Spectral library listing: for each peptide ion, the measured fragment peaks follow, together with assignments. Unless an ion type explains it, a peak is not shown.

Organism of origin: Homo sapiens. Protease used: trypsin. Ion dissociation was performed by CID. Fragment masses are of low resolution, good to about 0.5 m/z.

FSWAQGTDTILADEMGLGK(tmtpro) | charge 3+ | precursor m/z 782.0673
<pre>
- mz:451.5 int:52 y1
- mz:452.4 int:6 y1 13C
- mz:490.5 int:6 y2-H2O
- mz:508.5 int:100 y2
- mz:509.5 int:7 y2 13C
- mz:554.3 int:9 b10++
- mz:603.6 int:5 y3-H2O
- mz:619.3 int:17 y9++
- mz:621.6 int:12 y3
- mz:678.5 int:21 y4
- mz:726.5 int:7 y11++
- mz:760.5 int:11 b7-H2O
- mz:768.5 int:12 b14++
- mz:834.1 int:14 b15++
- mz:862.7 int:59 b16++
- mz:919.2 int:69 b17++
- mz:938.8 int:14 y6 or b18-H2O++
- mz:947.7 int:28 b18++
- mz:1107.7 int:13 b10
</pre>
Match confidence: 99%